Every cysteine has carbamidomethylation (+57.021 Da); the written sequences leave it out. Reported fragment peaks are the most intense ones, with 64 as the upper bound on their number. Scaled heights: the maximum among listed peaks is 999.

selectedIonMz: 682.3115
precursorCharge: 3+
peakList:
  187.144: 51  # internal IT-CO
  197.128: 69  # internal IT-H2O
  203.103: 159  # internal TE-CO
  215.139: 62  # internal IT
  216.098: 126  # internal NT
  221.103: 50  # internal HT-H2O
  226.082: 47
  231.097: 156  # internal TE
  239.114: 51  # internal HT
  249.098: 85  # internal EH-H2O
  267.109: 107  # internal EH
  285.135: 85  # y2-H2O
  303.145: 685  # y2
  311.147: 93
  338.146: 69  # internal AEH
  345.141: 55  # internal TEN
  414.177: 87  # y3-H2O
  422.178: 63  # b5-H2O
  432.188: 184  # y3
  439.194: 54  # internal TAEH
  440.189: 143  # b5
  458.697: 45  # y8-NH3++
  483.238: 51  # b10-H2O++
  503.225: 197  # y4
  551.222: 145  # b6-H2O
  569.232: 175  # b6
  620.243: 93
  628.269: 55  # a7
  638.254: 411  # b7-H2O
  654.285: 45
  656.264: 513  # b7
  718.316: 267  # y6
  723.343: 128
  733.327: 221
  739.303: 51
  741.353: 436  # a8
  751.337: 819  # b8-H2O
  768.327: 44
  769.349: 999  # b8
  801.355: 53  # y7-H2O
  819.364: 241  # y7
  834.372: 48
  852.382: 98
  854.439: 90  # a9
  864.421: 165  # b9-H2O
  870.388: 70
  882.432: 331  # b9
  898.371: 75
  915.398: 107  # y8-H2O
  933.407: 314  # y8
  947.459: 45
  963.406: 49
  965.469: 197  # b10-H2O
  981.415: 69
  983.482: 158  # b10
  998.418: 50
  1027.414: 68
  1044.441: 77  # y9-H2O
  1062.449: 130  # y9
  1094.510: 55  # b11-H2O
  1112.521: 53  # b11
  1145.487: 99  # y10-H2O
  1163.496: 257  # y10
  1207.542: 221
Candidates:
1) GSGHTESIITENTNTAEHF (99%)
Modifications: none
Theoretical neutral mass: 2043.9134 Da
Precursor error: -0.3 ppm
Bond coverage: 12 of 18
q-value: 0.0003
Source protein: Probable delta-1-pyrroline-5-carboxylate synthase (alh-13, P54889)
Protein's organism: Caenorhabditis elegans
Measured neutral mass: 2043.913 Da
Residues the ladder does not order: G1-T5, N14-T15, H18-F19

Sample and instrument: Sample species: Caenorhabditis elegans. Meiotic nuclei isolated from young adults; anti-HA immunoprecipitation of SYP-4::HA, SDS-PAGE, in-gel trypsin or chymotrypsin digestion; nanoLC C18 (HSS T3) coupled to Orbitrap Fusion Lumos, positive mode, data-dependent MS/MS; Mascot search with phospho (STY). The sample: strain: syp-4::ha(ie29); gfp::cosa-1(meIs8); genotype: HA-tagged SYP-4, GFP-tagged COSA-1; material: meiotic nuclei from germline; time: young adult (48 hours after L1); medium: peptone-enriched nematode growth medium with E. coli OP50; treatment: bait: anti-HA antibody (SYP-4::HA); extract: anti-HA immunoprecipitation, in-gel digestion. Protease for the digest: chymotrypsin.